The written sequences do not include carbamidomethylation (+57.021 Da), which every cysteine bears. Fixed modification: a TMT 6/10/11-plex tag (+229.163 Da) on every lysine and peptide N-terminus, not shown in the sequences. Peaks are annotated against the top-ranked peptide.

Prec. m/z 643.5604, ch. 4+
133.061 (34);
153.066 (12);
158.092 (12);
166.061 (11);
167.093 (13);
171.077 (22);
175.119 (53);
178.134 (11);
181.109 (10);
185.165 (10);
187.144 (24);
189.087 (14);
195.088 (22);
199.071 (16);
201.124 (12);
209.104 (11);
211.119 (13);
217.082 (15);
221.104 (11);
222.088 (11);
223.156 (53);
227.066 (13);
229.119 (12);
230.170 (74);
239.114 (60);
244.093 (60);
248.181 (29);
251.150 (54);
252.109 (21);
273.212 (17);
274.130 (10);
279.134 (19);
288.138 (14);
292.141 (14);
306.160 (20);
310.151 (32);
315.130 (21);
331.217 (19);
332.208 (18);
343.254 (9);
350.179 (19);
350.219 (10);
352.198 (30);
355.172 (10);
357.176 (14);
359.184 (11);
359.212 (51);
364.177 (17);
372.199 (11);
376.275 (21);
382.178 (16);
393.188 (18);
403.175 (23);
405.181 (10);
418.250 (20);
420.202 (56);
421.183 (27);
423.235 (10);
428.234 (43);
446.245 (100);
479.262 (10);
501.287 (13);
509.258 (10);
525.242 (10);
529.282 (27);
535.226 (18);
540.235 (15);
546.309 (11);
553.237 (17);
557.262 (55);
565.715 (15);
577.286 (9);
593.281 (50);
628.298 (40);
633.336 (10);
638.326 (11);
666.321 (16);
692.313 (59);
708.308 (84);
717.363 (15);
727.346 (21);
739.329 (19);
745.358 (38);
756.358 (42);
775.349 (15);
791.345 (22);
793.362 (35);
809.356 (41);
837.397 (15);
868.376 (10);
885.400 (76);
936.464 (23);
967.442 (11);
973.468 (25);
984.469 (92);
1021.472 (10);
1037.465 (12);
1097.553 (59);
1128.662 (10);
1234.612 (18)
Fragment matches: y1 +R at 175.12 | y2 +M at 306.16 | y3 +N at 420.20 | y4 +H at 557.26 | y4++ at 279.13 | y5 +A at 628.30 | y6 +Q at 756.36 | y7 +E at 885.40 | y8 +V at 984.47 | y9 +L at 1097.55 | y10 +H at 1234.61 | b1 +E at 359.21 | b2 +S at 446.25 | b3 +M[Oxidation] at 593.28 | b4 +D at 708.31 | b5 +T at 809.36 | b7 +ID at 1037.47 | y1-NH3 at 158.09 | y3-NH3 at 403.18 | y4-NH3 at 540.24 | y6-NH3 at 739.33 | y7-NH3 at 868.38 | y8-NH3 at 967.44 | b2-H2O at 428.23 | b3-CH4SO at 529.28 | b5-CH4SO at 745.36 | b5-H2O at 791.35 | b7-CH4SO at 973.47 | a1 at 331.22 | a2 at 418.25 | AH-CO internal at 181.11 | DT-CO internal at 189.09 | DT-H2O internal at 199.07 | ID-CO internal at 201.12 | AH internal at 209.10 | TH-CO internal at 211.12 | DT internal at 217.08 | TH-H2O internal at 221.10 | HL-CO internal at 223.16 | ID internal at 229.12 | TH internal at 239.11 | DQ internal at 244.09 | HL internal at 251.15 | HN internal at 252.11 | ATH-H2O internal at 292.14 | ATH internal at 310.15 | DQA internal at 315.13 | HLV internal at 350.22 | THL internal at 352.20 | IDQ internal at 357.18 | ATHL internal at 423.24 | HLVE internal at 479.26 | whole tag at 230.17
Peptide: ESM[Oxidation]DTIDQATHLVEQAHNMR
ID confidence: 99%
Alternatives: none found
Mods: oxidation on M3; Calculated monoisotopic mass: 2570.2056 Da; Mass error: +2.7 ppm; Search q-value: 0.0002; From protein: Laminin subunit alpha-4 (Lama4, P97927); Protein positions: 366-385; Protein's organism: Mus musculus; Stretches of unproven order: I6-D7, Q8-T10

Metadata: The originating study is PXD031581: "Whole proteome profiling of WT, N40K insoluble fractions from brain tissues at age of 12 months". This one is from Mus musculus. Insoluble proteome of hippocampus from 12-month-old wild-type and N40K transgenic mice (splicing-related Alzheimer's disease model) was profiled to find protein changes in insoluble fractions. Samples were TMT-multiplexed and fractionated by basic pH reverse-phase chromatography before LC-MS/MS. Recorded for this sample: run type: fraction series; material: hippocampus; time: 12 months of age; extract: RIPA-insoluble fraction (8 M urea, 2% SDS); tmt mix: wild type and N40K transgenic; fraction: 33. enzyme=trypsin. Instrument: Q Exactive HF, HCD.